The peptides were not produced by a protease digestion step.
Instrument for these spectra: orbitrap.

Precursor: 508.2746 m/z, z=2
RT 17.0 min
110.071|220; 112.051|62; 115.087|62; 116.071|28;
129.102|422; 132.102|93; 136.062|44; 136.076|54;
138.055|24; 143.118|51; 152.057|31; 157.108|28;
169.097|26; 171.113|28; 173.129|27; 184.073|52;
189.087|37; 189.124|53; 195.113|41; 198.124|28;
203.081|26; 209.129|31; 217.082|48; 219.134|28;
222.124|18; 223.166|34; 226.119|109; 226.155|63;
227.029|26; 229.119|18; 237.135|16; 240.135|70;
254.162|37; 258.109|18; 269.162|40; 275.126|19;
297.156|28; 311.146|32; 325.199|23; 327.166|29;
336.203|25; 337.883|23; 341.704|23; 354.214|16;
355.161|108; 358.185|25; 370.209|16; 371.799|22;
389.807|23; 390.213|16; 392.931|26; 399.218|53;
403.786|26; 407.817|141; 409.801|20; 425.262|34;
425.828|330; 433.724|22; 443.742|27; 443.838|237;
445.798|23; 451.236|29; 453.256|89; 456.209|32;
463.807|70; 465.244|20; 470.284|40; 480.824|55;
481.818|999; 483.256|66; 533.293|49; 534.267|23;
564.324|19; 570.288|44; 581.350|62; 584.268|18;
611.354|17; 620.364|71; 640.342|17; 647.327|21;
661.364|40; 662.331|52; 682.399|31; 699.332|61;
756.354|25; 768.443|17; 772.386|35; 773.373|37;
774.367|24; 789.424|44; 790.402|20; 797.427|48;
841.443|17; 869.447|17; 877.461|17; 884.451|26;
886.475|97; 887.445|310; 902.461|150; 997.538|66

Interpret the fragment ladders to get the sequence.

A precursor at m/z 508.2746 with charge 2+ means a neutral mass of 1014.535 Da.

y series read C-terminus first; origin at water plus a proton (19.018):
y1 132.102: +113.084 = L/I
y2 189.124: +57.022 = G
y? 533.293: +344.169 = residues not identified by this step
y? 662.331: +129.038 = E
y? 790.402: +128.071 = Q
y? 887.445: +97.043 = P
Step from the final y ion to the whole peptide (MH+): 128.10 = K

From a start of one proton (1.007), the b ions read from the N-terminal end:
b2 226.155: +225.148 = a gap (could be K + P, in either order)
b3 354.214: +128.059 = Q
b4 483.256: +129.042 = E
b5 611.354: +128.098 = K
b? 884.451: +273.097 = a gap (could be S + W, in either order)
The gap from the last b ion to the whole peptide (MH+, less water) is 113.08, which corresponds to L/I

Given the precursor mass, the b ion at 611.354 and the y ion at 189.124 break bonds that are 216.07 apart: a gap (could be D + T, or E + S, in either order)

What the steps support is KPQEK{216.07}GL; they leave the rest open. L = Leu or Ile.

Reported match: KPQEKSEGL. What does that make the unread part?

216.07: SE, 216.075 by calculation
Calculated mass 1014.535 Da; observed 1014.535 Da.

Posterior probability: 99%
Identified fragments: 132.102 y1, 171.113 y2-H2O, 189.124 y2, 209.129 b2-NH3, 226.155 b2, 336.203 b3-H2O, 354.214 b3, 433.724 b8-H2O²⁺, 465.244 b4-H2O, 483.256 b4, 533.293 y5, 611.354 b5, 662.331 y6, 772.386 y7-H2O, 773.373 y7-NH3, 790.402 y7, 869.447 y8-H2O, 884.451 b8, 887.445 y8
Probably mixed in: RPAQKTDSL (2+, m/z 508.28): 219.134 y2, 254.162 b2, 325.199 b3, 453.256 b4, 581.350 b5, 682.399 b6, 797.427 b7